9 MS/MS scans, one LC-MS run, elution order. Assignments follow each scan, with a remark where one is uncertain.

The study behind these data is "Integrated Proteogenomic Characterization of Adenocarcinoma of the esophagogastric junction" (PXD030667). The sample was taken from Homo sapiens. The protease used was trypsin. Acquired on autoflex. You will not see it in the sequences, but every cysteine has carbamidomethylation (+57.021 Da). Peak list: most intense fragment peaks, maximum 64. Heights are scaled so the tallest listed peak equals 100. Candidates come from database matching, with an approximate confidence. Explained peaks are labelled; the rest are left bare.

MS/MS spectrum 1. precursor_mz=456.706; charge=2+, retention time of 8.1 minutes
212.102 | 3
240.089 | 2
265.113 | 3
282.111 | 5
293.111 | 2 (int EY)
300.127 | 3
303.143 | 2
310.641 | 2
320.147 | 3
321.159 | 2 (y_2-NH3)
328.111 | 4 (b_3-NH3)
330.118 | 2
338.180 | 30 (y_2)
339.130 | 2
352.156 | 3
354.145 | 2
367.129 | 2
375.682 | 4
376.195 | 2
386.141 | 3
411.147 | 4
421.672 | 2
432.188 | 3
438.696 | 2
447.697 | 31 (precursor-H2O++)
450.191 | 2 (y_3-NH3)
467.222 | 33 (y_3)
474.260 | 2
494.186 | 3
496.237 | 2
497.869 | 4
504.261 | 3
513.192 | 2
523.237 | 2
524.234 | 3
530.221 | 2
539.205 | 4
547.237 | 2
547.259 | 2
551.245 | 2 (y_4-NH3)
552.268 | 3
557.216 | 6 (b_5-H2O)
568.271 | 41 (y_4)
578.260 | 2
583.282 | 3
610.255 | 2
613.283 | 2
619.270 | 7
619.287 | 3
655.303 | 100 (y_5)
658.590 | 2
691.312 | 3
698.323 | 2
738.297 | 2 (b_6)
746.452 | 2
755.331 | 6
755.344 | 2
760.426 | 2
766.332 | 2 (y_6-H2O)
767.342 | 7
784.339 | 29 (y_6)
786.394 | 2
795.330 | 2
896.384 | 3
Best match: QESTEYR
P(correct): 99%
Also possible: -
Formula: C37H57N11O16
Bonds covered: 6 of 6

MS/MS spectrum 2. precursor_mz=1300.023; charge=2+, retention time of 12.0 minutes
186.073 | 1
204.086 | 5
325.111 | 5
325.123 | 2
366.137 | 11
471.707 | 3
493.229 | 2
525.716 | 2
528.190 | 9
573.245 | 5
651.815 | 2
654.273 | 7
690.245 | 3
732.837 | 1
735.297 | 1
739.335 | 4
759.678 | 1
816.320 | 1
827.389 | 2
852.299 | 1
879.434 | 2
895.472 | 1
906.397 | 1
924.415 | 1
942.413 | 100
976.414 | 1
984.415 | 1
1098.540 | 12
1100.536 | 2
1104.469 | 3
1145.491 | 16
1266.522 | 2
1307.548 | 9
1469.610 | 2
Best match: unassigned

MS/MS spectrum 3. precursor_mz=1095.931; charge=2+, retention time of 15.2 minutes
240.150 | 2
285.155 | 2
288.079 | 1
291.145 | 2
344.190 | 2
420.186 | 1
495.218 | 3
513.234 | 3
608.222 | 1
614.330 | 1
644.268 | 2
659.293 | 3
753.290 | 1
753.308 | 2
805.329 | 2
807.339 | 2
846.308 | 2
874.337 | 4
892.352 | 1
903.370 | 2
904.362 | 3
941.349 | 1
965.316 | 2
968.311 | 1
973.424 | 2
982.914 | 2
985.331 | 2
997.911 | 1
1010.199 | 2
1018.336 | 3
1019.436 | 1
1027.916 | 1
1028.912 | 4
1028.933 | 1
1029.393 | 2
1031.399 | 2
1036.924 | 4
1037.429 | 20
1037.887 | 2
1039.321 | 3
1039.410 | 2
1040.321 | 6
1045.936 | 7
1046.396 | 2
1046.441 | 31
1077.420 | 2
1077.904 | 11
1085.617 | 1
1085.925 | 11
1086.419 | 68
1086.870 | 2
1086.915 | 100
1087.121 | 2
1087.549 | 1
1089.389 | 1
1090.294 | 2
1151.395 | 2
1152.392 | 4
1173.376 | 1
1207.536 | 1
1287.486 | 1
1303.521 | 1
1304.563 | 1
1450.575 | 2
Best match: no reliable match

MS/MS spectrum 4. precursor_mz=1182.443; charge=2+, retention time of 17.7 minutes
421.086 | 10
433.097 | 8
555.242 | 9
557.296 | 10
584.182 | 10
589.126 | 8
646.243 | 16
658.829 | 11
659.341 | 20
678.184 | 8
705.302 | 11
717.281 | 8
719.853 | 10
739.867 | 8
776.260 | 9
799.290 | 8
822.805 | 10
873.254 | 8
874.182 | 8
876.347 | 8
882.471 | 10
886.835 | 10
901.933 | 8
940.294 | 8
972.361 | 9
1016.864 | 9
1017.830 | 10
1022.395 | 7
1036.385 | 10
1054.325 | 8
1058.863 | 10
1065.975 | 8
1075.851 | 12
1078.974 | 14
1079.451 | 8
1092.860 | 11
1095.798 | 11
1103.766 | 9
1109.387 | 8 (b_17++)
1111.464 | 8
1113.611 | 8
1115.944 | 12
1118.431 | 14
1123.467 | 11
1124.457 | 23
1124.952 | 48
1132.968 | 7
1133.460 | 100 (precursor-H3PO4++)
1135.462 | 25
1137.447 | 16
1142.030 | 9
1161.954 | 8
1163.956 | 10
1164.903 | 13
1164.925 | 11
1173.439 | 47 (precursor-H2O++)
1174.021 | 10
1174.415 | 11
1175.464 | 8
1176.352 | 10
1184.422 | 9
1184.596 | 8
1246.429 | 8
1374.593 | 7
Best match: IWM(+15.99)YNCHIGGS(+79.97)FS(+79.97)EETEK
P(correct): 10%
Also possible: IWM(+15.99)Y(+79.97)NCHIGGSFS(+79.97)EETEK (10%); IWM(+15.99)Y(+79.97)NCHIGGS(+79.97)FSEETEK (10%); IWM(+15.99)YNCHIGGS(+79.97)FSEET(+79.97)EK (5%)

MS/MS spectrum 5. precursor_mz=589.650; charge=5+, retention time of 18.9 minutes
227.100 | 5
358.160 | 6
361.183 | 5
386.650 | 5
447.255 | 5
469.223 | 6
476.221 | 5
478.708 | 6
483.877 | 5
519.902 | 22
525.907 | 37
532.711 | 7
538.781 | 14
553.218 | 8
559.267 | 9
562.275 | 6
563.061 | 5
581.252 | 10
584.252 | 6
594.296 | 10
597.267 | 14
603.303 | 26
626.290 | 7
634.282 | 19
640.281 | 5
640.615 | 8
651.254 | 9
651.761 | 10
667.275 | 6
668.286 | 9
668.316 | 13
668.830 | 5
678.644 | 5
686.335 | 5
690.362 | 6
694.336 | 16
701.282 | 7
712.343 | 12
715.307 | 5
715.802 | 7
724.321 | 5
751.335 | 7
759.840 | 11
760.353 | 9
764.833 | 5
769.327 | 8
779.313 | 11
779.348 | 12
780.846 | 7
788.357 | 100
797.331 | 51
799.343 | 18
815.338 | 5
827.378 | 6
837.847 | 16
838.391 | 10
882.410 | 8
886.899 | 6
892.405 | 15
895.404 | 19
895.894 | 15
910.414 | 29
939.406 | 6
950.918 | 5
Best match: unknown

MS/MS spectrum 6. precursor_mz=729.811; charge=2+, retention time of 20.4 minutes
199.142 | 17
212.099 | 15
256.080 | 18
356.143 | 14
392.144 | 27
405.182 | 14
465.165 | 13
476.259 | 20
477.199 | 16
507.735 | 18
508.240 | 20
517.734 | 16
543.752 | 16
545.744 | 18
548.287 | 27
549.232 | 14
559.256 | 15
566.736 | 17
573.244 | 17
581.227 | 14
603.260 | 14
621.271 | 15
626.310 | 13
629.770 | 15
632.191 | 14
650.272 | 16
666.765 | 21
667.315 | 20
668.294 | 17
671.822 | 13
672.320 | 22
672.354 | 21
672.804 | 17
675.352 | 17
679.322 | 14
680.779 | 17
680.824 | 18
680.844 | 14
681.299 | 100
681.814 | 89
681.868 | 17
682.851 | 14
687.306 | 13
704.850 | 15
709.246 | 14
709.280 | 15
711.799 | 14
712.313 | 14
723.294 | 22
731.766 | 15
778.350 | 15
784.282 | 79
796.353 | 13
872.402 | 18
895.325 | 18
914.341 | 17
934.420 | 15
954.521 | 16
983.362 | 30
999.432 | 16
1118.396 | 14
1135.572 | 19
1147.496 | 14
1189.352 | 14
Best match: unidentified

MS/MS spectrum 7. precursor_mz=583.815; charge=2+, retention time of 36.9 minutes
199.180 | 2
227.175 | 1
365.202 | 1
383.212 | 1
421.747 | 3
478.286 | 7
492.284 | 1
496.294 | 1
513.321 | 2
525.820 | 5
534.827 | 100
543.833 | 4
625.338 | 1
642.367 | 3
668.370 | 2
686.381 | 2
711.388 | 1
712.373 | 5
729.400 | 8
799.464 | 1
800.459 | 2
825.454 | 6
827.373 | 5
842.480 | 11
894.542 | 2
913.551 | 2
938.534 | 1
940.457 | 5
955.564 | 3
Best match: unknown

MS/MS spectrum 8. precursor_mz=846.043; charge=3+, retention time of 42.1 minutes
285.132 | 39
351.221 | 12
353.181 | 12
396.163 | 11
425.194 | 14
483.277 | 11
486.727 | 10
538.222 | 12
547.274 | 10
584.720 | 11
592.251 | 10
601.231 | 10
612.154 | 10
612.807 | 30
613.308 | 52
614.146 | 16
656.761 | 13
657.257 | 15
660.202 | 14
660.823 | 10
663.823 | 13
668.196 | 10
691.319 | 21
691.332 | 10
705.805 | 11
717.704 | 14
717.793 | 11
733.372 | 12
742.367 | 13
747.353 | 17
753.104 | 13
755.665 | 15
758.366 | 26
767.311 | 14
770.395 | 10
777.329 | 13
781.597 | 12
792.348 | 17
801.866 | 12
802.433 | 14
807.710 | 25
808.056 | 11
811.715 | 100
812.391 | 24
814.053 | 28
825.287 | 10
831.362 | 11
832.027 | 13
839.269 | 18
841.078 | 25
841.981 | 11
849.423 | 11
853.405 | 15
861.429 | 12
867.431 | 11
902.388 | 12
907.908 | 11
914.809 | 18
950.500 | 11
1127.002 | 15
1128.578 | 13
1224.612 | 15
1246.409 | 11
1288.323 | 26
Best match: no confident match

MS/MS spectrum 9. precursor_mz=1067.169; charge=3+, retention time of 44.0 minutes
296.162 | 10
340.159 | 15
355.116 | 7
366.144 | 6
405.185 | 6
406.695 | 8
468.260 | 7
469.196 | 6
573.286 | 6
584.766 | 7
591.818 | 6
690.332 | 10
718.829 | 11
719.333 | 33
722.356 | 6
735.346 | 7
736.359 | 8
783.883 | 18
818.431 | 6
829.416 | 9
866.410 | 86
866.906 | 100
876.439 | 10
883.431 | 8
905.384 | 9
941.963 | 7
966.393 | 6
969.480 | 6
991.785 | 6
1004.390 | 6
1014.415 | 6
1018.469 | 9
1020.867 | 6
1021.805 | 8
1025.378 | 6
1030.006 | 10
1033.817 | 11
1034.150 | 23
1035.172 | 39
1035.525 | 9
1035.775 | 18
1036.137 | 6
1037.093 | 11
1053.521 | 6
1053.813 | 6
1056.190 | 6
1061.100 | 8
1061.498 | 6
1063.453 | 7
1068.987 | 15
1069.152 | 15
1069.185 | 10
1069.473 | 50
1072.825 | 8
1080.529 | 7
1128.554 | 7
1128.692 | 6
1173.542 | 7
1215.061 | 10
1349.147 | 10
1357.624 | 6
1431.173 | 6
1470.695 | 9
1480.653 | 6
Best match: unknown